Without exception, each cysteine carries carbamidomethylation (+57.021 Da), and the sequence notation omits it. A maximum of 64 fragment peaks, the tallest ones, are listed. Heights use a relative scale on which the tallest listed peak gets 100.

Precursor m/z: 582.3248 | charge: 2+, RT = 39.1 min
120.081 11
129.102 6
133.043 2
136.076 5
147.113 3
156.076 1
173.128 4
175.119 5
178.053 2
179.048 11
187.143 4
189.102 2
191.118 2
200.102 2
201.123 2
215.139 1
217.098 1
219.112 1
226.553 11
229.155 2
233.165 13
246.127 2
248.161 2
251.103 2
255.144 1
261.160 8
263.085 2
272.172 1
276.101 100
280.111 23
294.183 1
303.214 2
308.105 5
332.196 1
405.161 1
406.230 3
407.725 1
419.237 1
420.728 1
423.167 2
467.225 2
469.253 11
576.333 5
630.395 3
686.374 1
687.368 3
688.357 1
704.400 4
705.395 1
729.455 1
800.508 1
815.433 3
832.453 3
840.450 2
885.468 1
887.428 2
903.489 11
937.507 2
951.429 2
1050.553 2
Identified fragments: 120.081: immonium F, 129.102: y_1-18, 147.113: y_1, 233.165: a_2, 248.161: y_2, 261.160: b_2, 332.196: b_3, 406.230: y_4, 407.725: y_8-18^2+, 576.333: y_6, 687.368: y_7-17, 704.400: y_7, 815.433: y_8-17, 832.453: y_8, 903.489: y_9, 1050.553: y_10
Ranking:
1) IFAQQGLSATK (0.99)
PTMs: none; Error: +0.4 ppm; Share of listed intensity explained: 26%; Cleavages seen: 8 of 10; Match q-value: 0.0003; Source protein: MFS transporter (CBS1_06405, A0ABX5QSH2); Observed mass: 1162.635 Da; Residues whose order the peaks leave open: G6-L7, S8-A9

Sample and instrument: Species of origin: Fervidobacterium changbaicum. Conditions of this sample: strain: CBS-1; genome: CP026721. Cleaved with trypsin. MS/MS acquired on Orbitrap Exploris 480.